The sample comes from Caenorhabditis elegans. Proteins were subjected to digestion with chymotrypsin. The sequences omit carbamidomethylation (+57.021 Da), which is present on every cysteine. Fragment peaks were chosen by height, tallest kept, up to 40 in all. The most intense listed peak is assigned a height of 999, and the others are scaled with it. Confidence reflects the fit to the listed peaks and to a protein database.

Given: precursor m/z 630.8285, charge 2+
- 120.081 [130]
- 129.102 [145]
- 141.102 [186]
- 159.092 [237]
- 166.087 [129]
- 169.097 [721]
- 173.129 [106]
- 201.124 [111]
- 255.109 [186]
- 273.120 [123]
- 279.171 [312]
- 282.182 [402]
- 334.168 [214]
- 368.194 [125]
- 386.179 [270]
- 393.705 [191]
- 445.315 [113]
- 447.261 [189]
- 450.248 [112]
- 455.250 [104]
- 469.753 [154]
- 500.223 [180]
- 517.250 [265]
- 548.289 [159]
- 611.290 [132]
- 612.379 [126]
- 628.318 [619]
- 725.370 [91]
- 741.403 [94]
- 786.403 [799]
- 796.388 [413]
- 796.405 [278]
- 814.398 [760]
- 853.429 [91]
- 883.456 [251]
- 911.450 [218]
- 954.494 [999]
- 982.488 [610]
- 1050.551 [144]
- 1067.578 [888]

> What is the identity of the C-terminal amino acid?
It is phenylalanine (F).

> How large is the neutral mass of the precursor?
In daltons, 1259.642, from (m/z − 1.00728) × 2.

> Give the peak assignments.
  166.087 y1
  279.171 y2
  447.261 y4
  386.179 b3
  500.223 b5
  628.318 b6
  814.398 b7
  911.450 b8
  982.488 b9
  548.289 b10++
  611.290 b6-NH3
  796.388 b7-H2O
  786.403 a7
  883.456 a8
  954.494 a9
  282.182 internal-PAI
  120.081 imm(F)
  159.092 imm(W)

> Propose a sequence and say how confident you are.
RNDGGKWPAIF
Conf.: 0.99
Alternative assignments: nothing close

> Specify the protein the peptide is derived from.
tRNA (guanine-N(7)-)-methyltransferase (metl-1, Q23126), residues 238 to 248.

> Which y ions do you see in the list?
y1, y2 and y4.